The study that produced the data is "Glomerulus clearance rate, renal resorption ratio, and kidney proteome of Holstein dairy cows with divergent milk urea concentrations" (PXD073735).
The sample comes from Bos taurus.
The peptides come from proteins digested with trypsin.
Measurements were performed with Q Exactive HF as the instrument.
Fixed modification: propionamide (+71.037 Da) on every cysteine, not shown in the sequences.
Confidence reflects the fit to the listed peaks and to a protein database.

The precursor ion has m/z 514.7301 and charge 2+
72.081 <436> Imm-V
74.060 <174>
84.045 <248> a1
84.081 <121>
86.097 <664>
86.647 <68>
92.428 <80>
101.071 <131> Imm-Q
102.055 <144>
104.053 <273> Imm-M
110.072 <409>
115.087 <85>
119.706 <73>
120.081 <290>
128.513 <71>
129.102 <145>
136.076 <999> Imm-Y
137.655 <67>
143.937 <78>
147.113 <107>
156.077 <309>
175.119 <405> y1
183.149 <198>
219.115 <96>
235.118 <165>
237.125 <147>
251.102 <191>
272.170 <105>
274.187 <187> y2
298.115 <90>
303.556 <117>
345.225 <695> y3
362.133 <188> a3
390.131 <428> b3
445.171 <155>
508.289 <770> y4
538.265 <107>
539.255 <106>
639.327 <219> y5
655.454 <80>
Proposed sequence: [-17.0265]-QDYMYAVR (99%)
Molecular formula: C46H65N11O14S
Theoretical neutral mass: 1027.4433 Da
Precursor mass error: +2.3 ppm
Matched intensity: 53%
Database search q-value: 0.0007
Protein: NADH dehydrogenase [ubiquinone] 1 subunit C2 (NDUFC2, Q02827)
Protein positions: 79-86
Taxon: Bos taurus
Residues whose order the peaks leave open: Q1-Y3